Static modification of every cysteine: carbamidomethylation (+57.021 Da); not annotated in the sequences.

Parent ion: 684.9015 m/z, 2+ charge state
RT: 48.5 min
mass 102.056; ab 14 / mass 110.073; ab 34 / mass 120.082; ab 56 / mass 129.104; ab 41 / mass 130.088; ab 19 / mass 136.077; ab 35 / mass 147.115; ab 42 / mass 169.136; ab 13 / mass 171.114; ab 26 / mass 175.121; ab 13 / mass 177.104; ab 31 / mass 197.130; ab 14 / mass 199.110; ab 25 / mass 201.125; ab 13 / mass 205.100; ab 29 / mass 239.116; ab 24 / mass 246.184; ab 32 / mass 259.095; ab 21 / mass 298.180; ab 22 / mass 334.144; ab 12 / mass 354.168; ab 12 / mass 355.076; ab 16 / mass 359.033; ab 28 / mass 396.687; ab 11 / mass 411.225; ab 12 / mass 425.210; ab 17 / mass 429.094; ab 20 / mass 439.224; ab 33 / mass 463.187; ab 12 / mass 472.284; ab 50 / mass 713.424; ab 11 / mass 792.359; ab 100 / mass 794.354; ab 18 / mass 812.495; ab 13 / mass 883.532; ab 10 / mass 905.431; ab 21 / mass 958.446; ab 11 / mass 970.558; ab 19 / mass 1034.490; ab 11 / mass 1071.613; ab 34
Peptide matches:
1. TPVTSAVQIPEVK | confident
Molecular formula: C61H105N15O20; Mass error: +16.4 ppm; Bonds covered: 9 of 12; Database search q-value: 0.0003; Protein match: Zinc finger RNA-binding protein (ZFR, Q96KR1); Position in protein: 529-541; Taxon: Homo sapiens; Measured neutral mass: 1367.788 Da
Identified fragments: {"102.056": "Imm-E", "129.104": "y1-H2O", "130.088": "y1-NH3", "147.115": "y1", "171.114": "a2", "199.110": "b2", "246.184": "y2", "298.180": "b3", "472.284": "y4", "713.424": "y6", "812.495": "y7", "883.532": "y8", "970.558": "y9", "1071.613": "y10"}

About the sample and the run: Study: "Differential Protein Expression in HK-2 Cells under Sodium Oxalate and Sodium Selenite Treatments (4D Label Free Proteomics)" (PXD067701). The sample originates from Homo sapiens. Recorded for this sample: strain: HK-2; material: cells; treatment: sodium oxalate. Protease for the digest: trypsin. Spectra were recorded on Q Exactive using HCD fragmentation.